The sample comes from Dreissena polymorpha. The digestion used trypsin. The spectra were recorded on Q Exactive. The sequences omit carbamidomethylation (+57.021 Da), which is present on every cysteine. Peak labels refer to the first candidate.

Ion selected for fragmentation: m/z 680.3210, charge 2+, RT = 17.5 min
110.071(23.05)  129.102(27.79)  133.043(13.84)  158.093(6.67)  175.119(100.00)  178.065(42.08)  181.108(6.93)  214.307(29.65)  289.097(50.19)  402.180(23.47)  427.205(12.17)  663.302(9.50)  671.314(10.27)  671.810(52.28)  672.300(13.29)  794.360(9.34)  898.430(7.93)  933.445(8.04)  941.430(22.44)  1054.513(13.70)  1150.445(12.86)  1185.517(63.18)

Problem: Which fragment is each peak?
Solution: 175.119 (y1 +R); 427.205 (y3 +HD); 289.097 (b2 +CQ); 402.180 (b3 +L); 933.445 (b7); 1185.517 (b9 +HD); 158.093 (y1-NH3); 794.360 (y6-NH3); 941.430 (y7-NH3); 1054.513 (y8-NH3); 133.043 (a1); 671.314 (precursor-H2O 2+); 671.810 (precursor-NH3 2+); 110.071 (Imm-H)

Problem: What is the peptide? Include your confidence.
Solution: CQLFNNRHDR (almost certain)

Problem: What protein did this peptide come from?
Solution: Glycogen [starch] synthase (DPMN_010027, A0A9D4N0R5), residues 423 to 432.